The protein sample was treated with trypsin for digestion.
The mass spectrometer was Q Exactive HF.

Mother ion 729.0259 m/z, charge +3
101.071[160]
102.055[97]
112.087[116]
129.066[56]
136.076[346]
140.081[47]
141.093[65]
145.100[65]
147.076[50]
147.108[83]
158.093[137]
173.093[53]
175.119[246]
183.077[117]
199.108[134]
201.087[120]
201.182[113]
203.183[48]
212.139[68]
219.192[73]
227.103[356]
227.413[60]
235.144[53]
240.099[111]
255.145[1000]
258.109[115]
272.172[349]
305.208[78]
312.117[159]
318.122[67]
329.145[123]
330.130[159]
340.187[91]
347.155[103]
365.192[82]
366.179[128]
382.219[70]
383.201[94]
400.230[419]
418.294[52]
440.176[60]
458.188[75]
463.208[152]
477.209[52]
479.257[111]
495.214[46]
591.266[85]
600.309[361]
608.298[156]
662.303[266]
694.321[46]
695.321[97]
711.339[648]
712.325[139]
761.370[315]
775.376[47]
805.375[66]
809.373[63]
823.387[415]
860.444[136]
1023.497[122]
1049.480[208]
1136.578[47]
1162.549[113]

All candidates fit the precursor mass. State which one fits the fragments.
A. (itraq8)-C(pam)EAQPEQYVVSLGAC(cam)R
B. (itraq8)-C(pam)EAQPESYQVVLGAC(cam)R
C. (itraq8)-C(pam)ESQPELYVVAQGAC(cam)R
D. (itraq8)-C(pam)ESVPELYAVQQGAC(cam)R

Candidate C, (itraq8)-C(pam)ESQPELYVVAQGAC(cam)R.

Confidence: high, 90%
Assigned peaks: y1+ +R 175.119, y4+ +GAC(cam) 463.208, y5+ +Q 591.266, y6+ +A 662.303, y7+ +V 761.370, y8+ +V 860.444, y9+ +Y 1023.497, y10+ +L 1136.578, b1+ +(itraq8)-C(pam) 479.257, b2+ +E 608.298, b3+ +S 695.321, b4+ +Q 823.387, b6+ +PE 1049.480, b7+ +L 1162.549, y1-NH3+ 158.093, y2-NH3+ 318.122, b4-H2O+ 805.375, int(PEL) 340.187, imm(Q) 101.071, imm(E) 102.055, imm(R-NH3) 112.087, imm(Y) 136.076